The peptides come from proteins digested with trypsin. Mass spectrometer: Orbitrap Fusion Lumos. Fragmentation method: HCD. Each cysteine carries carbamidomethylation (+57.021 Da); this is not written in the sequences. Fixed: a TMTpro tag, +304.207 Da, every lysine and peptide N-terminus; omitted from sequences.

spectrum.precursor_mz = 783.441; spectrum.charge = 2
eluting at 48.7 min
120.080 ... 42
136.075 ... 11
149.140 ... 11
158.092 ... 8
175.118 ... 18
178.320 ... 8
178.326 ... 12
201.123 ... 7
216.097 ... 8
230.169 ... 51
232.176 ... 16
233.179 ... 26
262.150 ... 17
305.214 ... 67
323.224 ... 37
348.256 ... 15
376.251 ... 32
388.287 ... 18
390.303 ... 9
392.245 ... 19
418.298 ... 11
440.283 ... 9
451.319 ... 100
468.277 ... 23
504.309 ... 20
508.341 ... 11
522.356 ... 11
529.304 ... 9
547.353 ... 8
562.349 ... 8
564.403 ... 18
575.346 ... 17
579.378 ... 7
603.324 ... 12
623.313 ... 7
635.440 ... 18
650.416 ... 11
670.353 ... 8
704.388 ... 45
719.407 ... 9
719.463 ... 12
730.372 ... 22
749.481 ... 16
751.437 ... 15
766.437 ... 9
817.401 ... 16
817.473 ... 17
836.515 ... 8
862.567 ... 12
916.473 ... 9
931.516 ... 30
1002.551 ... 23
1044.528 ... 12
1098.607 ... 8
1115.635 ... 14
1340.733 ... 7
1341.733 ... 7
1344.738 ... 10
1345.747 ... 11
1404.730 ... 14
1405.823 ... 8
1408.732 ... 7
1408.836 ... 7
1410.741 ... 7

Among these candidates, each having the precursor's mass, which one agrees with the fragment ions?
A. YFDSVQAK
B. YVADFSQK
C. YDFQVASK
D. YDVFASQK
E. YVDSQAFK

A. The matched b and y ions number 11 for A, 4 for B, 5 for C, 4 for D and 3 for E.

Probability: 99%
Assigned peaks: 451.319 y1, 522.356 y2, 650.416 y3, 749.481 y4, 836.515 y5, 1098.607 y7, 468.277 b1, 730.372 b3, 817.401 b4, 916.473 b5, 1044.528 b6, 440.283 a1, 120.080 F immonium, 136.075 Y immonium, 305.214 intact tag